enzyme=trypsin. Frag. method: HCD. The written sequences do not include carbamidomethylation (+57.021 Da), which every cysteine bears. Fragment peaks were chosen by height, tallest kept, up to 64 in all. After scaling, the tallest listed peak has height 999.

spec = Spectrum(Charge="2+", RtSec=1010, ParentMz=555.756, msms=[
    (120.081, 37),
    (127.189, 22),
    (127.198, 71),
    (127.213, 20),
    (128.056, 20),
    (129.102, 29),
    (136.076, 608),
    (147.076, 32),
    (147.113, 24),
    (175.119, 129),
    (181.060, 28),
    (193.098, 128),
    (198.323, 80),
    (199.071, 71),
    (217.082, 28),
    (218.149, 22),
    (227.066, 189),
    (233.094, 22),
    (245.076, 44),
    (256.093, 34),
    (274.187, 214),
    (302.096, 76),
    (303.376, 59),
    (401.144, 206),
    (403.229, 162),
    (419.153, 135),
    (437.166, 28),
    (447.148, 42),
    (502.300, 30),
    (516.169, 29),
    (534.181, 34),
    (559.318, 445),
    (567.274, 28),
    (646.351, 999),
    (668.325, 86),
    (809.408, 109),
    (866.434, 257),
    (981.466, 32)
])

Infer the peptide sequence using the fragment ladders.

The neutral mass is 1109.497 Da for the 2+ precursor at m/z 555.756.

y ladder from the C-terminus, baseline water + proton = 19.018:
y1 175.119: +156.101 = R
y2 274.187: +99.068 = V
y3 403.229: +129.042 = E
y4 502.300: +99.071 = V
y5 559.318: +57.018 = G
y6 646.351: +87.033 = S
y7 809.408: +163.057 = Y
y8 866.434: +57.026 = G
y9 981.466: +115.032 = D
What is left from the last y ion to MH+: 129.04 = E

b series from the N-terminal end, starting value H+ (1.007):
b2 245.076: +244.069 = tentatively D + E, or M(+15.99) + P, order unknown
b3 302.096: +57.020 = G

The assignment is EDGYSGVEVR, and calculation gives its mass as 1109.499 Da.

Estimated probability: 0.99
Annotation: y1 = 175.119; y2 = 274.187; y3 = 403.229; y4 = 502.300; y5 = 559.318; y6 = 646.351; y7 = 809.408; y8 = 866.434; y9 = 981.466; b2 = 245.076; b3 = 302.096; b2-H2O = 227.066; b4-H2O = 447.148; b5-H2O = 534.181; a2 = 217.082; imm. Y = 136.076